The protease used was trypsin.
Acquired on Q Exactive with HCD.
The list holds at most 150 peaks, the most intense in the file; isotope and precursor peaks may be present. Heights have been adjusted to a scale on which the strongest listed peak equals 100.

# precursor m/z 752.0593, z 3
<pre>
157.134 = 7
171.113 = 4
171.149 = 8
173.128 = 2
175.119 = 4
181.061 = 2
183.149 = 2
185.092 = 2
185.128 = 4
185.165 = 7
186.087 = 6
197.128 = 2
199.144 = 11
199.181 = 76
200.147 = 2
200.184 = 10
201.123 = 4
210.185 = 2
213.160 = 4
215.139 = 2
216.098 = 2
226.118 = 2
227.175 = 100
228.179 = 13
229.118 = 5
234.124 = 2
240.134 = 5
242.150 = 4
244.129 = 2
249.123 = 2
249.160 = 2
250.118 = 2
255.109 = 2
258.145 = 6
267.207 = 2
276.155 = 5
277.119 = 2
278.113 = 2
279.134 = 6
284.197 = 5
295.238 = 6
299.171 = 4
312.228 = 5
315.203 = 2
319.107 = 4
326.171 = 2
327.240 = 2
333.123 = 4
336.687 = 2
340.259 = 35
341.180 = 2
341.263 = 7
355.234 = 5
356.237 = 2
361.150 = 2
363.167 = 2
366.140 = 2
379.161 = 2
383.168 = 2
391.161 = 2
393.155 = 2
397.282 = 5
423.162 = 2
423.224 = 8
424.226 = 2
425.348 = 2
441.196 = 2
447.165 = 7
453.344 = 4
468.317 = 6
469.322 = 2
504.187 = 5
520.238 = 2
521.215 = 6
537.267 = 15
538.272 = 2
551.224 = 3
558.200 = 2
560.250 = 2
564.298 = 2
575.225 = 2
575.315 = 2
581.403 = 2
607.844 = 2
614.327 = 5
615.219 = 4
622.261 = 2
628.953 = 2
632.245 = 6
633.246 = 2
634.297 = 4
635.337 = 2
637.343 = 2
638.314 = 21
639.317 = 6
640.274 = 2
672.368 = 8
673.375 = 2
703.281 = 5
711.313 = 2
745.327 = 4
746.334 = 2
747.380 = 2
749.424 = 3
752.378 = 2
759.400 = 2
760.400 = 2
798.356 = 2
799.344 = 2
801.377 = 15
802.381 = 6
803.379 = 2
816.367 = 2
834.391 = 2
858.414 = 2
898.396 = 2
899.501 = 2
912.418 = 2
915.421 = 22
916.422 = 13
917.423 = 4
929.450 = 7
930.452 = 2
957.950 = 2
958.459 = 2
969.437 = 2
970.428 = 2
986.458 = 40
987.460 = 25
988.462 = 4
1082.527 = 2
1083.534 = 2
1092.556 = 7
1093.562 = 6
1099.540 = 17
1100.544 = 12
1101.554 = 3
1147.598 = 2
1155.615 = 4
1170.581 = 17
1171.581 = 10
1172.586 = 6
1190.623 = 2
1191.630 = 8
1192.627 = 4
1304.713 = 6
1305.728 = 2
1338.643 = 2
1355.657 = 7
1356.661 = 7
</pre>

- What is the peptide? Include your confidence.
    IIIIGAGNM[Oxidation]GQALANYTNFEK (prob. 0.99)

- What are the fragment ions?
  157.134 int AL-CO
171.113 int IG
185.128 int AL
186.087 int GQ
199.181 a2
200.184 a2+i
216.098 int TN
227.175 b2
228.179 b2+i
242.150 int IGA
249.123 int FE-CO
250.118 int NY-CO
258.145 y2-H2O
276.155 y2
277.119 int FE
278.113 int NY
284.197 int IIG
299.171 int LAN
319.107 int GNM[Oxidation]
333.123 int M[Oxidation]GQ
340.259 b3
341.263 b3+i
355.234 int IIGA
356.237 int IIGA+i
361.150 int NYT-H2O
363.167 int TNF
379.161 int NYT
391.161 int NFE
397.282 int IIIG
423.224 y3
424.226 y3+i
425.348 a4
447.165 int NM[Oxidation]GQ
453.344 b4
520.238 y4-NH3
537.267 y4
538.272 y4+i
581.403 b6
638.314 y5
639.317 y5+i
801.377 y6
802.381 y6+i
803.379 y6+2i
898.396 y7-NH3
899.501 b9
915.421 y7
916.422 y7+i
917.423 y7+2i
957.950 y18²⁺
958.459 y18²⁺+i
969.437 y8-NH3
986.458 y8
987.460 y8+i
988.462 y8+2i
1099.540 y9
1100.544 y9+i
1101.554 y9+2i
1155.615 b12
1170.581 y10
1171.581 y10+i
1172.586 y10+2i
1338.643 y12-NH3
1355.657 y12
1356.661 y12+i

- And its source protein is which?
  Redox-sensing transcriptional repressor Rex (rex, A3DGE0, Acetivibrio thermocellus), residues 87 to 107.

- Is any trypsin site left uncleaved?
  Zero.

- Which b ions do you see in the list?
  b2, b3, b4, b6, b9 and b12.

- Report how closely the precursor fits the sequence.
  That is an error of +4.3 ppm, since the calculated m/z is 752.0561.